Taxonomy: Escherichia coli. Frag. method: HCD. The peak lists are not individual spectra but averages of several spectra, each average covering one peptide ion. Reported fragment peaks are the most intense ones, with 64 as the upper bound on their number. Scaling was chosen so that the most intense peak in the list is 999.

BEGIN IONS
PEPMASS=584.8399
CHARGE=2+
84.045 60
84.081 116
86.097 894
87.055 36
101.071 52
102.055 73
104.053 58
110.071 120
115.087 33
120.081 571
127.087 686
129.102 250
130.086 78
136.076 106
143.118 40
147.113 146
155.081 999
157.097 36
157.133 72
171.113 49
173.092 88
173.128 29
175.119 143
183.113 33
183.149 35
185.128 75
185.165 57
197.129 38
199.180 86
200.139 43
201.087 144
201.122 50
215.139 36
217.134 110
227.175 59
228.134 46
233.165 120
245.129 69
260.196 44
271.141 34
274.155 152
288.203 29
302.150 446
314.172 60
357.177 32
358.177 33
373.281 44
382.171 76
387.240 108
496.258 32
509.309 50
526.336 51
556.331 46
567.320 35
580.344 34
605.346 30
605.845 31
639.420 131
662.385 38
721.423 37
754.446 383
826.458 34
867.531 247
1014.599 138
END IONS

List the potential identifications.
GPFIDLH[+15.9949]LLK
Probability correct: 99%

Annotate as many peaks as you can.
m/z 147.113: y1
m/z 260.196: y2
m/z 373.281: y3
m/z 526.336: y4
m/z 639.420: y5
m/z 754.446: y6
m/z 867.531: y7
m/z 1014.599: y8
m/z 556.331: y9^2
m/z 155.081: b2
m/z 302.150: b3
m/z 129.102: y1-H2O
m/z 130.086: y1-NH3
m/z 509.309: y4-NH3
m/z 127.087: a2
m/z 274.155: a3
m/z 199.180: int(LL-CO)
m/z 217.134: int(PF-CO)
m/z 227.175: int(LL)
m/z 245.129: int(PF)
m/z 382.171: int(DLH[+15.9949])
m/z 84.081: immonium K-NH3
m/z 86.097: immonium L/I
m/z 110.071: immonium H
m/z 120.081: immonium F